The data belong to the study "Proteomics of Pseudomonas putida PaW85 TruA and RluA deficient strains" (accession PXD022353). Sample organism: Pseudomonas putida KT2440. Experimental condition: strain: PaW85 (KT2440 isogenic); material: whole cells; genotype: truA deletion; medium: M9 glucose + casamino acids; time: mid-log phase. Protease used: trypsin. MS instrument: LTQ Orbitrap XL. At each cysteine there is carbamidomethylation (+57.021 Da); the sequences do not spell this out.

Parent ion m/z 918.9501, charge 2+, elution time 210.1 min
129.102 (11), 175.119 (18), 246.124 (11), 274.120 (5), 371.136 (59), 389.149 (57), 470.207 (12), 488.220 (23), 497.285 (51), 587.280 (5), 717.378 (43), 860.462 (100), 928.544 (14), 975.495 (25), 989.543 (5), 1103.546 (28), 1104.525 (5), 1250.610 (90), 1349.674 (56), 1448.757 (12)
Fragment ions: y1+ 175.119 | y8+ 860.462 | y9+ 975.495 | y10+ 1103.546 | y11+ 1250.610 | y12+ 1349.674 | y13+ 1448.757 | b3+ 389.149 | b4+ 488.220 | b5+ 587.280 | b3-H2O+ 371.136 | b4-H2O+ 470.207
Ranking:
* EMQVVFQDPFGSLSPR - 90%
Theoretical neutral mass: 1835.8876 Da | Precursor error: -1.1 ppm | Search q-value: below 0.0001 | From protein: ABC-type dipeptide transporter (yejF, Q88FE7) | Species: Pseudomonas putida | Precursor neutral mass: 1835.886 Da